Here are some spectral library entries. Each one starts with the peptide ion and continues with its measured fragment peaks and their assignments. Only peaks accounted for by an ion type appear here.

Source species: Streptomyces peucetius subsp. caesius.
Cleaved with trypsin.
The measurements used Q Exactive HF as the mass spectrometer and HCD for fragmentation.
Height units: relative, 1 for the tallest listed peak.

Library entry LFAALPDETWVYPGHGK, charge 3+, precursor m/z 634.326
136.08 (0.172) "Y immonium"
147.11 (0.061) "y1+"
157.13 (0.076) "internal-AL-CO"
159.09 (0.475) "W immonium"
185.09 (0.084) "internal-PD-CO"
185.13 (0.049) "internal-AL"
186.12 (0.055) "y2-H2O+"
191.12 (0.072) "internal-FA-CO"
195.09 (0.048) "internal-GH"
204.13 (0.091) "y2+"
211.15 (0.047) "internal-LP"
213.09 (0.233) "internal-PD"
219.11 (0.134) "internal-FA"
233.16 (0.670) "a2+"
256.17 (0.058) "internal-AAL"
261.16 (0.304) "b2+"
290.15 (0.208) "internal-FAA"
292.14 (0.042) "internal-PGH"
332.20 (0.162) "b3+"
341.19 (0.108) "y3+"
342.13 (0.272) "internal-PDE"
349.16 (0.053) "internal-PGHG"
398.22 (0.057) "y4+"
403.24 (0.061) "b4+"
443.18 (0.170) "internal-PDET"
495.27 (1.000) "y5+"
658.33 (0.418) "y6+"
693.33 (0.069) "y12++"
757.40 (0.250) "y7+"
943.47 (0.179) "y8+"
1044.53 (0.111) "y9+"
1173.56 (0.077) "y10+"
1385.64 (0.146) "y12+"
Match confidence: high, 99%

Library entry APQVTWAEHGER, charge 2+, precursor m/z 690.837
101.07 (0.593) "Q immonium"
110.07 (0.068) "H immonium"
141.10 (0.272) "a2+"
158.09 (0.064) "y1-NH3+"
159.09 (0.098) "W immonium"
169.10 (0.222) "b2+"
175.12 (0.740) "y1+"
198.12 (0.068) "internal-PQ-CO"
200.14 (0.063) "internal-QV-CO"
226.12 (0.751) "internal-PQ"
228.13 (0.082) "internal-QV"
279.15 (0.086) "b3-H2O+"
297.16 (0.268) "b3+"
325.19 (0.233) "internal-PQV"
361.18 (0.178) "y3+"
368.23 (0.109) "a4+"
396.22 (0.153) "b4+"
479.26 (0.067) "b5-H2O+"
493.23 (0.069) "y8++"
497.27 (0.051) "b5+"
498.24 (0.331) "y4+"
598.28 (0.113) "y10-NH3++"
627.28 (0.146) "y5+"
646.31 (0.045) "y11-H2O++"
655.32 (0.263) "y11++"
698.32 (0.438) "y6+"
867.37 (0.047) "y7-NH3+"
884.40 (0.552) "y7+"
967.44 (0.051) "y8-H2O+"
968.43 (0.052) "y8-NH3+"
985.45 (1.000) "y8+"
1084.51 (0.559) "y9+"
1195.54 (0.117) "y10-NH3+"
1212.59 (0.260) "y10+"
Match confidence: high, 99%

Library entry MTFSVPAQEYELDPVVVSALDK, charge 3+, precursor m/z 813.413
205.10 (0.124) "a2+"
215.09 (0.128) "b2-H2O+"
233.10 (0.224) "b2+"
262.14 (0.179) "y2+"
296.20 (0.225) "internal-PVV"
297.16 (0.518) "internal-PAQ"
312.16 (0.107) "internal-DPV"
329.15 (0.054) "internal-AQE"
362.15 (0.143) "b3-H2O+"
371.23 (0.057) "internal-VSAL"
375.22 (0.130) "y3+"
387.19 (0.062) "internal-SALD"
395.27 (0.130) "internal-PVVV"
421.18 (0.050) "internal-QEY"
426.20 (0.472) "internal-PAQE"
446.26 (0.157) "y4+"
449.19 (0.346) "b4-H2O+"
464.28 (0.207) "y9++"
467.19 (0.083) "b4+"
482.30 (0.045) "internal-PVVVS"
521.23 (0.061) "internal-YELD"
533.29 (0.427) "y5+"
538.27 (0.052) "a5+"
548.25 (0.209) "b5-H2O+"
566.27 (0.068) "b5+"
589.26 (0.150) "internal-PAQEY"
632.36 (0.362) "y6+"
718.30 (0.260) "internal-PAQEYE"
731.43 (0.490) "y7+"
830.50 (0.148) "y8+"
927.55 (1.000) "y9+"
1042.58 (0.424) "y10+"
1155.67 (0.214) "y11+"
1284.72 (0.100) "y12+"
1447.78 (0.076) "y13+"
Match confidence: high, 99%

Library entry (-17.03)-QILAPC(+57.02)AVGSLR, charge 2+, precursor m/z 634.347
141.10 (0.051) "internal-AP-CO"
143.12 (0.040) "internal-AV-CO"
158.09 (0.025) "y1-NH3+"
169.10 (0.055) "internal-AP"
171.11 (0.032) "internal-AV"
173.13 (0.020) "internal-SL-CO"
175.12 (0.114) "y1+"
185.13 (0.023) "internal-LA"
197.13 (0.062) "a2+"
201.12 (0.024) "internal-SL"
225.12 (0.033) "b2+"
230.10 (0.082) "internal-PC(+57.02)-CO"
258.09 (0.119) "internal-PC(+57.02)"
310.21 (0.093) "a3+"
329.13 (0.127) "internal-APC(+57.02)"
338.21 (0.441) "b3+"
375.23 (0.025) "y3+"
381.70 (0.019) "y7++"
409.24 (0.040) "b4+"
415.23 (0.022) "y4-NH3+"
428.20 (0.049) "internal-PC(+57.02)AV"
430.23 (0.321) "y8++"
432.26 (0.173) "y4+"
531.33 (0.108) "y5+"
602.36 (0.248) "y6+"
762.39 (0.185) "y7+"
842.42 (0.039) "y8-NH3+"
859.45 (1.000) "y8+"
930.48 (0.057) "y9+"
Match confidence: high, 99%

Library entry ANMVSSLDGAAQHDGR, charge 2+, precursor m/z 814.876
112.09 (0.039) "R-NH3 immonium"
129.11 (0.037) "R immonium"
158.09 (0.055) "a2+"
169.06 (0.128) "b2-NH3+"
175.12 (0.431) "y1+"
186.09 (1.000) "b2+"
201.12 (0.046) "internal-SL"
232.14 (0.351) "y2+"
289.13 (0.058) "a3+"
300.10 (0.058) "b3-NH3+"
317.13 (0.566) "b3+"
347.17 (0.071) "y3+"
388.20 (0.046) "a4+"
416.19 (0.067) "b4+"
484.23 (0.110) "y4+"
520.25 (0.048) "y10++"
563.77 (0.047) "y11++"
607.28 (0.075) "y12++"
612.28 (0.110) "y5+"
656.82 (0.039) "y13++"
683.32 (0.142) "y6+"
754.36 (0.071) "y7+"
811.38 (0.477) "y8+"
926.41 (0.375) "y9+"
1039.49 (0.165) "y10+"
1126.53 (0.246) "y11+"
1195.55 (0.064) "y12-H2O+"
1213.55 (0.772) "y12+"
Match confidence: high, 99%

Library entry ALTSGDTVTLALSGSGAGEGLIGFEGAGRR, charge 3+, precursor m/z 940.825
197.13 (0.074) "internal-LT-H2O"
215.14 (0.079) "internal-LT"
268.16 (0.146) "b3-H2O+"
286.18 (0.177) "b3+"
355.20 (0.082) "b4-H2O+"
357.17 (0.035) "internal-GEGL"
361.14 (0.169) "internal-TSGD"
412.22 (0.038) "b5-H2O+"
499.27 (0.036) "y5-NH3+"
516.30 (0.123) "y5+"
527.25 (0.050) "b6-H2O+"
545.25 (0.043) "b6+"
566.81 (0.057) "y11++"
628.30 (0.068) "b7-H2O+"
727.36 (0.098) "b8-H2O+"
745.38 (0.044) "b8+"
767.39 (0.058) "y16++"
795.90 (0.245) "y17++"
828.41 (0.085) "b9-H2O+"
832.41 (0.084) "y8-NH3+"
839.42 (0.359) "y18++"
846.42 (0.067) "b9+"
895.96 (0.393) "y19++"
931.48 (0.655) "y20++"
945.48 (0.045) "y9-NH3+"
988.02 (0.438) "y21++"
1029.54 (0.043) "y22-H2O++"
1038.55 (1.000) "y22++"
1088.08 (0.341) "y23++"
1115.59 (0.059) "y11-NH3+"
1130.10 (0.046) "y24-NH3++"
1132.62 (0.096) "y11+"
1138.61 (0.407) "y24++"
1196.11 (0.154) "y25++"
1215.60 (0.047) "y26-H2O++"
1224.63 (0.302) "y26++"
1268.14 (0.403) "y27++"
1310.18 (0.052) "y28-NH3++"
1318.67 (0.496) "y13+"
1323.67 (0.045) "b29++"
Match confidence: high, 99%